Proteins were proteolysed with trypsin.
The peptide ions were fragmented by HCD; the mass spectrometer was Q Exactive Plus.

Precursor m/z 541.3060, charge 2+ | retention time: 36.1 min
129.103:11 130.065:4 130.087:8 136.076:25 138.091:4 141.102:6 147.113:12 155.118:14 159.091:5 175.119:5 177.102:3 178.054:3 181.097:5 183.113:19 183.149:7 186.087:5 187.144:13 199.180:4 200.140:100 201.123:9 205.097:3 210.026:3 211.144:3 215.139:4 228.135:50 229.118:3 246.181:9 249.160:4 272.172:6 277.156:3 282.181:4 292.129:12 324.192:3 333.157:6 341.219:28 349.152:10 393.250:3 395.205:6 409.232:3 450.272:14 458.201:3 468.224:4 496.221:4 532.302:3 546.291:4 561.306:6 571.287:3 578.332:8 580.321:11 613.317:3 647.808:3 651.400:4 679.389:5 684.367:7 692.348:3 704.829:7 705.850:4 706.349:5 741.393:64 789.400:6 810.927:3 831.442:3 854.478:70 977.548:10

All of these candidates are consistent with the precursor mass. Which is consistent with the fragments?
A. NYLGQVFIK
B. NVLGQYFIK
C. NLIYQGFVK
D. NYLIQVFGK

Best fit: C

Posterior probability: 0.99
Fragment assignments: 147.113 -> y1 | 246.181 -> y2 | 393.250 -> y3 | 450.272 -> y4 | 578.332 -> y5 | 741.393 -> y6 | 854.478 -> y7 | 228.135 -> b2 | 341.219 -> b3 | 129.103 -> y1-18 | 130.087 -> y1-17 | 561.306 -> y5-17 | 324.192 -> b3-17 | 200.140 -> a2 | 532.302 -> prec-18^2 | 177.102 -> internal-GF-28 | 186.087 -> internal-QG | 205.097 -> internal-GF | 249.160 -> internal-IY-28 | 277.156 -> internal-IY | 292.129 -> internal-YQ | 333.157 -> internal-QGF | 349.152 -> internal-YQG | 496.221 -> internal-YQGF | 136.076 -> imm. Y